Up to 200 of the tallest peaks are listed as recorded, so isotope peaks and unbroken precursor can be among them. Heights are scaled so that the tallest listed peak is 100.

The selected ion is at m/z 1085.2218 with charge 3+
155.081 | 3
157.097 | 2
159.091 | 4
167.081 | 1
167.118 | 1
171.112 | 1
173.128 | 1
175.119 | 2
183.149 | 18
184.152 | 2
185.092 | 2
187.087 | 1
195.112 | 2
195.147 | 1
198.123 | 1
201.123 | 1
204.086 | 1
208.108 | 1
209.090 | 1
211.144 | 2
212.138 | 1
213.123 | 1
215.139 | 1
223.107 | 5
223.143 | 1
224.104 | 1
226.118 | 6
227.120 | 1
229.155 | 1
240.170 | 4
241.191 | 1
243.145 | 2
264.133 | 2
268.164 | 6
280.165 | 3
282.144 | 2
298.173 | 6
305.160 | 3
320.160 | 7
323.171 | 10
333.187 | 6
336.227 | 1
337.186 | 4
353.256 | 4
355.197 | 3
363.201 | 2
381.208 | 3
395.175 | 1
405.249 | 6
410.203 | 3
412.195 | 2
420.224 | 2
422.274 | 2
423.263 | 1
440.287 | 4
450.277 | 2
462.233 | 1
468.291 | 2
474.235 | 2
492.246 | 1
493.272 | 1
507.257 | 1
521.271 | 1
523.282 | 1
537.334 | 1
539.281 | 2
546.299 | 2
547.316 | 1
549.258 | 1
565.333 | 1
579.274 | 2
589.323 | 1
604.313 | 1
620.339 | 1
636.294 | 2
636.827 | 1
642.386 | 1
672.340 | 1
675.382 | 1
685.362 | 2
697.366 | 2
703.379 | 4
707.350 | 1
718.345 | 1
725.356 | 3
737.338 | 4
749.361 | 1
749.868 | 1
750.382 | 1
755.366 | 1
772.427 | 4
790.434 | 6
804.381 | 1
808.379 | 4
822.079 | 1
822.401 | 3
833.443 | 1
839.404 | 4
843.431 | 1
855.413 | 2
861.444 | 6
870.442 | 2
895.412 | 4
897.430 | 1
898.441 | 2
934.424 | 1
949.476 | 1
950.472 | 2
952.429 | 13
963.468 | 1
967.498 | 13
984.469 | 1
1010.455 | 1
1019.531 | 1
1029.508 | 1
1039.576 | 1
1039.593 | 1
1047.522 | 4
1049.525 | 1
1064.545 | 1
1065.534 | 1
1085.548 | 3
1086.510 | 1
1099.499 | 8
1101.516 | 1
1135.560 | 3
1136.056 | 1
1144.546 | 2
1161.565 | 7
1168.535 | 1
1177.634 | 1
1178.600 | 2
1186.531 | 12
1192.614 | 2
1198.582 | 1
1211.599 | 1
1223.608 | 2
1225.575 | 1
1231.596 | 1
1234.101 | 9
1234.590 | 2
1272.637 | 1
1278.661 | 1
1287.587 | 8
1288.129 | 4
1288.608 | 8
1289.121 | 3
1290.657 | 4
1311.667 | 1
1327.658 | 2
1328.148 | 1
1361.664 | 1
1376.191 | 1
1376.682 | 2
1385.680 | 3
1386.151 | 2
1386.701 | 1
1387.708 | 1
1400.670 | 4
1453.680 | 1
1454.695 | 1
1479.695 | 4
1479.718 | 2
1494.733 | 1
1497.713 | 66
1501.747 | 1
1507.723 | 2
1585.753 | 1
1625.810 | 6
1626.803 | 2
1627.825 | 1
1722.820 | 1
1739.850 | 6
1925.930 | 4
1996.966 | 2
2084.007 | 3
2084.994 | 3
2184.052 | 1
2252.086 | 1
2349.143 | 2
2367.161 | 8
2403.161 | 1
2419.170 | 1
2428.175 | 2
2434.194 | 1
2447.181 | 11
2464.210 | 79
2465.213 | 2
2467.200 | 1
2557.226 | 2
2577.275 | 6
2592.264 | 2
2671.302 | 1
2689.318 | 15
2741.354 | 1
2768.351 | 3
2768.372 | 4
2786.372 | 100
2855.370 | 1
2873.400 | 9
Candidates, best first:
* LGPISPPQPPSVSAWNKPLTSFGSATSSEGTR | 0.99
Modifications: none | Precursor error: +0.6 ppm | Explained intensity: 70% | Bonds covered: 29 of 31 | Protein match: Protein PRRC2C isoform X2 (Prrc2c, A0A9J7JSD1) | Protein positions: 1979-2010 | Observed mass: 3252.644 Da | Residues the ladder does not order: S11-V12, G30-T31
Peaks accounted for:
GP internal 155.081
SP-CO internal 157.097
immonium W 159.091
SP-H2O internal 167.081
PP-CO internal 167.118
b2 171.112
IS-CO internal 173.128
y1 175.119
PI-CO internal 183.149
PI-CO internal isotope 184.152
SP internal 185.092
PP internal 195.112
PQ-CO internal 198.123
IS internal 201.123
PI internal 211.144
LT internal 215.139
y4-NH3++ 223.107
PQ internal 226.118
PQ internal isotope 227.120
a3 240.170
NK internal 243.145
SPP-H2O internal 264.133
b3 268.164
PIS-H2O internal 280.165
SPP internal 282.144
PIS internal 298.173
PPQ internal 323.171
y3 333.187
GPIS internal 355.197
SPPQ internal 410.203
PPQP internal 420.224
KPLT internal 440.287
y4 462.233
PQPPS internal 507.257
PPSVSA internal 539.281
y5 549.258
b6 565.333
PISPPQ internal 620.339
y6 636.294
y7 737.338
y15++ 749.361
y15++ isotope 749.868
b8-H2O 772.427
y8 808.379
y9 895.412
y10-H2O 934.424
y10 952.429
y18++ 963.468
y31+++ 1047.522
y11 1099.499
y22++ 1135.560
y22++ isotope 1136.056
y12 1186.531
y24-H2O++ 1223.608
y13 1287.587
y25-NH3++ 1288.129
y14 1400.670
y15-H2O 1479.718
y15 1497.713
y16 1625.810
y16 isotope 1626.803
y17-NH3 1722.820
y17 1739.850
y18 1925.930
y19 1996.966
y20 2084.007
y20 isotope 2084.994
y22-H2O 2252.086
y23-H2O 2349.143
y23 2367.161
y24-NH3 2447.181
y24 2464.210
y24 isotope 2465.213
y25 2592.264
y26-H2O 2671.302
y26 2689.318
y27-H2O 2768.372
y27 2786.372
y28-H2O 2855.370
y28 2873.400

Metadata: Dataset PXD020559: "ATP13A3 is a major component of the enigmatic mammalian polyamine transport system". Source species: Cricetulus griseus. Recorded for this sample: strain: CHO cells; material: cells; extract: membrane fraction. Protease used: trypsin. Recorded on Q Exactive HF. Peaks come from MaxQuant's processed lists, in which most multiply charged fragments are given as 1+.